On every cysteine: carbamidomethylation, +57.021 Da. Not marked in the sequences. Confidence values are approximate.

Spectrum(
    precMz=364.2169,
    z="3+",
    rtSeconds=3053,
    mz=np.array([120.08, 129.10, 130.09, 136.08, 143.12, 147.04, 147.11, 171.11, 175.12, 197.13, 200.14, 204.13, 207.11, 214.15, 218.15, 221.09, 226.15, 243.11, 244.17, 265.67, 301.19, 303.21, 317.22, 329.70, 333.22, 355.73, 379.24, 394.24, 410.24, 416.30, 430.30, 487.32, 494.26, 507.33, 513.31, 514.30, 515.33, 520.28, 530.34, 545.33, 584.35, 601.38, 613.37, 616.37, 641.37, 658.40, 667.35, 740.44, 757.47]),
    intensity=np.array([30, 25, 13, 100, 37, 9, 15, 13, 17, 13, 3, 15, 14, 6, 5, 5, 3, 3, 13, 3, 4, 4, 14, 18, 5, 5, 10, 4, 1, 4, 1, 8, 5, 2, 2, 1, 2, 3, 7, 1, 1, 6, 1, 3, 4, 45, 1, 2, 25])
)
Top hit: YGIVGANLKR
Match confidence: very strong
Modified residues: none | Elemental formula: C49H83N15O13 | Calculated monoisotopic mass: 1089.6295 Da | Precursor error: -0.6 ppm | Intensity explained: 59% | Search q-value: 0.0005 | Precursor neutral mass: 1089.629 Da | Peptide ends: one end was not made by the enzyme | Order not shown by the fragments: Y1-G2
Identified fragments: 175.12 y(1); 303.21 y(2); 416.30 y(3); 530.34 y(4); 265.67 y(4)++; 601.38 y(5); 301.19 y(5)++; 658.40 y(6); 329.70 y(6)++; 757.47 y(7); 379.24 y(7)++; 221.09 b(2); 200.14 y(3)-NH3++; 513.31 y(4)-NH3; 584.35 y(5)-NH3; 641.37 y(6)-NH3; 740.44 y(7)-NH3; 143.12 internal GI-CO; 171.11 internal GI; 243.11 internal GAN; 136.08 Y immonium

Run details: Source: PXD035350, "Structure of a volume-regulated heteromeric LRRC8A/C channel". Species listed for the study: Homo sapiens and Mus musculus. Affinity-purified LRRC8A/C volume-regulated anion channel complexes from HEK293 cells (endogenous or overexpressed) were analysed by targeted mass spectrometry. Heavy-labelled reference peptides were used to determine the absolute ratio of LRRC8A to LRRC8C subunits. Digested with trypsin. Tandem mass spectra were obtained on Orbitrap Exploris 480.